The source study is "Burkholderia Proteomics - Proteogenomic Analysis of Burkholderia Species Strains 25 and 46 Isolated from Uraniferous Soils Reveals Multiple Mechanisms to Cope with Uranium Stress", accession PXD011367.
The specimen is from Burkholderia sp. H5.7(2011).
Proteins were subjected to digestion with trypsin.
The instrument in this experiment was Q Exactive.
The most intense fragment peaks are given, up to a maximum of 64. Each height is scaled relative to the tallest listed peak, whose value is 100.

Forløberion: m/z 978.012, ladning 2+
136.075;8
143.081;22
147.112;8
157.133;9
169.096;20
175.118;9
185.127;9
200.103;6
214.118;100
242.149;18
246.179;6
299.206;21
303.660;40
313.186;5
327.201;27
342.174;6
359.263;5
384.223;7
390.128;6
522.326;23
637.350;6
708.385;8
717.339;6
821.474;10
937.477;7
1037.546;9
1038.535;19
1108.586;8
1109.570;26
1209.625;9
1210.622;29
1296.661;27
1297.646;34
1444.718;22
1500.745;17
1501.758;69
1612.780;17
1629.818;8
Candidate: AAALQGFSTATDLADYLVK (secure, 99%)
Modified residues: none
Molecular formula: C88H139N21O29
Calculated mass: 1954.0048 Da
Cleavages seen: 15 of 18
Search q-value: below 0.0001
Order not fixed by the main ion series: G6-F7, T11-D12
Labelled peaks: imm. Y (136.075) | b2 (143.081) | y1 (147.112) | int AL-CO (157.133) | int AL (185.127) | b3 (214.118) | int LQ (242.149) | y2 (246.179) | a4 (299.206) | int ALQ (313.186) | b4 (327.201) | y3 (359.263) | int AALQ (384.223) | y4 (522.326) | y5 (637.350) | y6 (708.385) | y7 (821.474) | y9 (1037.546) | y10 (1108.586) | y11 (1209.625) | y12 (1296.661) | y14 (1500.745)